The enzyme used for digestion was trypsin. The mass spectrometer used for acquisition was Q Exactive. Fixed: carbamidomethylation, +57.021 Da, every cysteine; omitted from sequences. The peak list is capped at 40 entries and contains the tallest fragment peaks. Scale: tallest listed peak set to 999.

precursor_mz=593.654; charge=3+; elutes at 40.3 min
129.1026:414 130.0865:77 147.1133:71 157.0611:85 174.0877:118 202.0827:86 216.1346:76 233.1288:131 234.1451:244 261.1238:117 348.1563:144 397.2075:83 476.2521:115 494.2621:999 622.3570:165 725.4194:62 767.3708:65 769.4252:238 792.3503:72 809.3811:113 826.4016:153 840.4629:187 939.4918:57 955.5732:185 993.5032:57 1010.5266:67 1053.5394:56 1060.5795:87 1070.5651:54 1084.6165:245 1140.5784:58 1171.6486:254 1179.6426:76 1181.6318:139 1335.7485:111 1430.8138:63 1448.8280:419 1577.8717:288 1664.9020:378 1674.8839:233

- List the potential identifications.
  NSELRPELAFKPYSK (confidence 0.99)

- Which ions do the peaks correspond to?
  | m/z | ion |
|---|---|
| 129.1026 | y1-H2O |
| 130.0865 | y1-NH3 |
| 147.1133 | y1 |
| 174.0877 | a2 |
| 202.0827 | b2 |
| 216.1346 | y2-H2O |
| 233.1288 | int PY-CO |
| 234.1451 | y2 |
| 261.1238 | int PY |
| 348.1563 | int PYS |
| 397.2075 | y3 |
| 476.2521 | y4-H2O |
| 494.2621 | y4 |
| 622.3570 | y5 |
| 769.4252 | y6 |
| 809.3811 | b7-NH3 |
| 826.4016 | b7 |
| 840.4629 | y7 |
| 939.4918 | b8 |
| 993.5032 | b9-NH3 |
| 1010.5266 | b9 |
| 1140.5784 | b10-NH3 |
| 1179.6426 | y10 |
| 1335.7485 | y11 |
| 1430.8138 | y12-H2O |
| 1448.8280 | y12 |
| 1577.8717 | y13 |
| 1664.9020 | y14 |

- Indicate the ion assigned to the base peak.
  The ion y4 accounts for m/z 494.2621: the last 4 residues (PYSK), charge 1+.

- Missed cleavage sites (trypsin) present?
  Missed cleavages: none.

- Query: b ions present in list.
  b2, b7, b8 and b9.

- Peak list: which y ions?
  y1, y2, y3, y4, y5, y6, y7, y10, y11, y12, y13 and y14.